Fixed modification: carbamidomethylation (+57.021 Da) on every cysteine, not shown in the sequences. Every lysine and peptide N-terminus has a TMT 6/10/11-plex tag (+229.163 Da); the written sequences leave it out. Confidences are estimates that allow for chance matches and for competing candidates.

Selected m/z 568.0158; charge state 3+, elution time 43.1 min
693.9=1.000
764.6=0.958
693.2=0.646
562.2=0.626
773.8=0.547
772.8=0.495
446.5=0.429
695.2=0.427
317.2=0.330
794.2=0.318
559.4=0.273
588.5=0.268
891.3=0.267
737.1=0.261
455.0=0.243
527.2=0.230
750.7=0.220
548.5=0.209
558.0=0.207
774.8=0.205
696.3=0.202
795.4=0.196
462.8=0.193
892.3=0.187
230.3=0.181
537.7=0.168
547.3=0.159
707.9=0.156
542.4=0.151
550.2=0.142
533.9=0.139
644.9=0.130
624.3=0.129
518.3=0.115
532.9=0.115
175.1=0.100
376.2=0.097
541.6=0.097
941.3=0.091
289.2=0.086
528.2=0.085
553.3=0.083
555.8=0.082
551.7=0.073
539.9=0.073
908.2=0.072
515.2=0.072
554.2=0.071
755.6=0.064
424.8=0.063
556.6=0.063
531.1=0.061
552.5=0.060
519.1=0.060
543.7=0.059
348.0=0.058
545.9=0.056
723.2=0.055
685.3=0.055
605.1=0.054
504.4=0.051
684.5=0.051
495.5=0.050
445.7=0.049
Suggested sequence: SPPLAVPAGRPAALR - high, 99%
PTMs: only the fixed ones | Chemical formula: C74[13C]4H133N22[15N]O19 | Calculated mass: 1701.0253 Da | Matched intensity: 54% | Taxon: Mus musculus
Fragment matches: y1 175.1; y5 527.2; y9 908.2; y9++ 455.0; y10++ 504.4; y11++ 539.9; y13++ 644.9; y14++ 693.9; y14+++ 462.8; b1 317.2; b4 624.3; b5 695.2; b6 794.2; b7 891.3; b7++ 446.5; b10++ 588.5; b13++ 707.9; b14++ 764.6; y7-NH3 723.2; a1 289.2; parent-H2O+++ 562.2; y5 iso1 528.2; b5 iso1 696.3; b6 iso1 795.4; b7 iso1 892.3

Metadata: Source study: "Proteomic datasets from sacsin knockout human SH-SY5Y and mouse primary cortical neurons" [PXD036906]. Derived from Mus musculus. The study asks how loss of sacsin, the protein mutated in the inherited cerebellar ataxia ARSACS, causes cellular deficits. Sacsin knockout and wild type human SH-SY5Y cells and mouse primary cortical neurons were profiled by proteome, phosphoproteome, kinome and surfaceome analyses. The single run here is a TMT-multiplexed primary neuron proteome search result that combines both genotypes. The digestion used trypsin. For these spectra the fragmentation method was CID. MS2 resolution: low (0.5 m/z tolerance).